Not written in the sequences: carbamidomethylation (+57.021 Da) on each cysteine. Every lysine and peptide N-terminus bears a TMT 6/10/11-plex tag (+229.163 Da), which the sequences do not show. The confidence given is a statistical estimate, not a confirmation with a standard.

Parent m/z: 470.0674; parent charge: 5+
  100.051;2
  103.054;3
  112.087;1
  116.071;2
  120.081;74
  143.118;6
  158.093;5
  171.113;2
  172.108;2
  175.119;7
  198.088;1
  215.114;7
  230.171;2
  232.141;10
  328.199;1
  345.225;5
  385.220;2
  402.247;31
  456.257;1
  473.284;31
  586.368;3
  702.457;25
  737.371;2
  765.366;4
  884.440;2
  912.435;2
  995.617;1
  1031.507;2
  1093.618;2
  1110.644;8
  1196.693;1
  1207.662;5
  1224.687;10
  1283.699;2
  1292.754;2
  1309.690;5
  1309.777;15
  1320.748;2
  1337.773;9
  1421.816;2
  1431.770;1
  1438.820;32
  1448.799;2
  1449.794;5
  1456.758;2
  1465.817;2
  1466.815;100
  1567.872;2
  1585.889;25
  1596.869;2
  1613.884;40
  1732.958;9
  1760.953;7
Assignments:
Imm-R-NH3: 112.087
Imm-F: 120.081
int GI-CO: 143.118
y1-NH3: 158.093
int GI: 171.113
y1: 175.119
y2-NH3: 215.114
tag ion: 230.171
y2: 232.141
y3-NH3: 328.199
y3: 345.225
y4-NH3: 385.220
y4: 402.247
y5-NH3: 456.257
y5: 473.284
y6: 586.368
b2: 702.457
b4: 995.617
b5-NH3: 1093.618
b5: 1110.644
a6: 1196.693
b6-NH3: 1207.662
b6: 1224.687
a7: 1309.777
b7-NH3: 1320.748
b7: 1337.773
a8: 1438.820
b8-H2O: 1448.799
b8-NH3: 1449.794
b8: 1466.815
a9: 1585.889
b9-NH3: 1596.869
b9: 1613.884
a10: 1732.958
b10: 1760.953
Putative peptide: KDHRDNLEFFLAGIGR (confident, 99%)
Calculated monoisotopic mass: 2345.3010 Da
Backbone bonds with an ion: 13 of 15
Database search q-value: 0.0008
From protein: Fatty acid synthase (FASN, P49327)
Residues the ladder does not order: K1-D2, H3-R4

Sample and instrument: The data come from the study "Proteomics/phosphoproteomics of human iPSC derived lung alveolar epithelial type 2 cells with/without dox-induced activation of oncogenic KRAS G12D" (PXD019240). The sample was sourced from Homo sapiens. Conditions of this sample: strain: iPSC line with NKX2-1 GFP and SFTPC tdTomato reporters; material: iPSC-derived alveolar epithelial type 2 cells; genotype: doxycycline-inducible KRAS G12D in AAVS1; extract: whole proteome; tmt mix: doxycycline vs vehicle. The digesting enzyme was trypsin. Acquired on Q Exactive HF-X. Charge deconvolution was applied to those fragments whose charge was readable.